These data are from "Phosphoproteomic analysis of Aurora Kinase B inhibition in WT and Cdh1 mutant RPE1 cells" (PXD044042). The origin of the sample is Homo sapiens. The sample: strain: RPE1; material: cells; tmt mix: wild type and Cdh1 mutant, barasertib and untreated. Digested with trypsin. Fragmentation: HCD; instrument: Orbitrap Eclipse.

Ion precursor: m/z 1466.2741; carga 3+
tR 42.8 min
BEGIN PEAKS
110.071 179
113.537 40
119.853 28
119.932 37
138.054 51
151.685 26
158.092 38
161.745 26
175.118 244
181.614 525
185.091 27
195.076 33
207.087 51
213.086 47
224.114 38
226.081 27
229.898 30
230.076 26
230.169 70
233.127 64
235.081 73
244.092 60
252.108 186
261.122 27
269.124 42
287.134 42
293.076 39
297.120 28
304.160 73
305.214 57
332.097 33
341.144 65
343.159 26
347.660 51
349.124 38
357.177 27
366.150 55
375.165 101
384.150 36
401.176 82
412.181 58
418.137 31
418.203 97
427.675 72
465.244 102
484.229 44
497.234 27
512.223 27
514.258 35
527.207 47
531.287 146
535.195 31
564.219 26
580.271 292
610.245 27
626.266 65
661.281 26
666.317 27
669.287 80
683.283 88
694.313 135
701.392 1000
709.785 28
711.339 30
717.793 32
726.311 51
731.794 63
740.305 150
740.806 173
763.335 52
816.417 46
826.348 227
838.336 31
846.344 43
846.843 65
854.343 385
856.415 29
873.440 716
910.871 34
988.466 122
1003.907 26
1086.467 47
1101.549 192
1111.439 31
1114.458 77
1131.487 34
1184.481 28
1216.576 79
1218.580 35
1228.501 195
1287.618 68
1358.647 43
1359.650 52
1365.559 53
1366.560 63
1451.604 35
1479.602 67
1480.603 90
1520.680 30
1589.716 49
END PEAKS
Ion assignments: 701.392 -> y6, 873.440 -> y8, 854.343 -> b4, 580.271 -> b2, 175.118 -> y1, 826.348 -> a4, 1228.501 -> b7, 1101.549 -> y10, 252.108 -> NH internal, 110.071 -> Imm-H, 740.806 -> b9(2+) isotope, 740.305 -> b9(2+), 531.287 -> y4, 694.313 -> b3, 988.466 -> y9, 465.244 -> b1, 375.165 -> PYN internal, 418.203 -> y3, 1480.603 -> b9 isotope, 683.283 -> b8(2+), 401.176 -> y3-NH3, 1216.576 -> y11, 1114.458 -> b6, 304.160 -> y2, 1287.618 -> y12, 1479.602 -> b9, 846.843 -> b11(2+) isotope, 341.144 -> PDQ internal, 626.266 -> PYNHN internal, 233.127 -> PY-CO internal, 731.794 -> b9-NH3(2+), 1366.560 -> b8 isotope, 244.092 -> DQ internal, 412.181 -> PDQA internal, 305.214 -> cleaved tag, 366.150 -> NHN internal, 1365.559 -> b8, 1359.650 -> y13 isotope, 1589.716 -> y15, 1086.467 -> a6, 213.086 -> PD internal, 527.207 -> PDQAD internal, 816.417 -> y7, 846.344 -> b11(2+), 1358.647 -> y13, 287.134 -> y2-NH3, 224.114 -> NH-CO internal, 158.092 -> y1-NH3, 1451.604 -> a9, 514.258 -> y4-NH3, 1111.439 -> b16(2+), 418.137 -> DAC[+57.0215]A internal, 535.195 -> NC[+57.0215]PY internal, 856.415 -> y8-NH3, 512.223 -> PYNH internal, 666.317 -> a3, 261.122 -> PY internal, 185.091 -> PD-CO internal, 357.177 -> LNE internal, 230.076 -> DN internal, 343.159 -> GDGI internal
Candidates:
1. [+304.2071]-C[+57.0215]DNC[+57.0215]PYNHNPDQADTDNNGEGDAC[+57.0215]AADIDGDGILNER 99%
Modified residues: a TMTpro tag on the N-terminus, carbamidomethylation on C1, carbamidomethylation on C4 and carbamidomethylation on C24; Theoretical neutral mass: 4395.7896 Da; Precursor mass error: +2.5 ppm; Protein match: Thrombospondin-1 (THBS1, P07996); Taxon: Homo sapiens